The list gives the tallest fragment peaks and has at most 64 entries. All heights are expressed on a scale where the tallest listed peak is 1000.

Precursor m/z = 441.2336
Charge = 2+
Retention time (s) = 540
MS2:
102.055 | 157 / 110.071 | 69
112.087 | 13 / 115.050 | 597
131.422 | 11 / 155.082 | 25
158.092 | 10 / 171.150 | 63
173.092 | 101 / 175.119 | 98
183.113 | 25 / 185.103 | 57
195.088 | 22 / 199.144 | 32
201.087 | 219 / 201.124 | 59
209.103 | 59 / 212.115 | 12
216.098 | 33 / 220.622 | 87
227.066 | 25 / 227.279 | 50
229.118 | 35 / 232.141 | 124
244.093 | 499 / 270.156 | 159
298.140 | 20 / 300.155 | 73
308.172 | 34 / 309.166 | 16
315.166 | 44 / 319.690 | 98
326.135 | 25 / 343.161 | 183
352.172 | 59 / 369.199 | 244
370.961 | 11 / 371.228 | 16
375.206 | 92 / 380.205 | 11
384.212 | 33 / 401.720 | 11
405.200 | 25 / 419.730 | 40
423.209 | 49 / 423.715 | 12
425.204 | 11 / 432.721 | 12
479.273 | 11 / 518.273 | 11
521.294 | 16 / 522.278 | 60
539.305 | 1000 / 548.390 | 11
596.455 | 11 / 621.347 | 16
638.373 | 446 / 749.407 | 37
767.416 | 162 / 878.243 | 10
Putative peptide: (+43.01)-AEVVAHGR, probability 85%
Modifications: carbamylation on the N-terminus
Molecular formula: C36H60N14O12
Calculated mass: 880.4515 Da
Bonds covered: 7 of 7
Order not fixed by the main ion series: none
Peak identities:
y(5) 539.305
b(1) 115.050
b(2) 244.093
y(6) 638.373
y(3) 369.199
b(3) 343.161
y(7) 767.416
y(5)++ 270.156
imm(E) 102.055
y(2) 232.141
y(6)++ 319.690
y(1) 175.119
y(7)-H2O++ 375.206
y(4)++ 220.622
imm(H) 110.071
internal VV-CO 171.150
y(5)-NH3 522.278
y(3)-NH3 352.172
internal EV-CO 201.124
internal AH 209.103
y(4)-NH3 423.209
a(3) 315.166
y(7)-H2O 749.407
internal EV 229.118
internal VAH 308.172
a(2) 216.098
y(7)++ 384.212
internal VV 199.144
internal HG 195.088
y(6)-NH3 621.347
imm(R-NH3) 112.087
precursor-NH3++ 432.721
y(1)-NH3 158.092

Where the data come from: enzyme=trypsin. The spectra were recorded with HCD fragmentation.